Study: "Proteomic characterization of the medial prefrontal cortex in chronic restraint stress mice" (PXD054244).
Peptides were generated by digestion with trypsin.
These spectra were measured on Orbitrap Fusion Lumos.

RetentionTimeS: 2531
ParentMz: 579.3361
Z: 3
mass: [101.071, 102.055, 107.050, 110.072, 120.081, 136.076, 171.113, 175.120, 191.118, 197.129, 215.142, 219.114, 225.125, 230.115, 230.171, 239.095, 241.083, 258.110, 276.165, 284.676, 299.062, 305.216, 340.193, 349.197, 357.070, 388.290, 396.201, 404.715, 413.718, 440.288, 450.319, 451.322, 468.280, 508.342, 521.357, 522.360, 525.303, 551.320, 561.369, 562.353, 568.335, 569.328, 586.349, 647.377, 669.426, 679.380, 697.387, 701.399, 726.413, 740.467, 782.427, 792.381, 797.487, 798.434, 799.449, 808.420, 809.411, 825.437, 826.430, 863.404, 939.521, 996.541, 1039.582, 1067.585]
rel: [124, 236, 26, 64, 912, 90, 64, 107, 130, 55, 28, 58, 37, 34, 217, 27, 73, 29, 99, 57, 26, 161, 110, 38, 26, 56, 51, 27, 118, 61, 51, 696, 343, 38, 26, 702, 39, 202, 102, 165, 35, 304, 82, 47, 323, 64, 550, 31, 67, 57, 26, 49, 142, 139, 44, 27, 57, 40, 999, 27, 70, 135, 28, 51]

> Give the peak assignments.
y1+ +K[TMTpro] (451.322) | y2+ +A (522.360) | y3+ +F (669.426) | y4+ +A (740.467) | y5+ +G (797.487) | b1+ +[TMTpro]-Y (468.280) | b2+ +T (569.328) | b3+ +Q (697.387) | b4+ +E (826.430) | b5+ +L (939.521) | b6+ +G (996.541) | b2-H2O+ (551.320) | b3-H2O+ (679.380) | b4-H2O+ (808.420) | b4-NH3+ (809.411) | a1+ (440.288) | a4+ (798.434) | int(LG) (171.113) | int(AF-CO) (191.118) | int(AF) (219.114) | int(TQ) (230.115) | int(QE) (258.110) | imm Q (101.071) | imm E (102.055) | imm F (120.081) | imm Y (136.076) | cleaved tag (305.216)

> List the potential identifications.
[TMTpro]-YTQELGAFAK[TMTpro] - near certain

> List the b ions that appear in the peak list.
b1, b2, b3, b4, b5 and b6.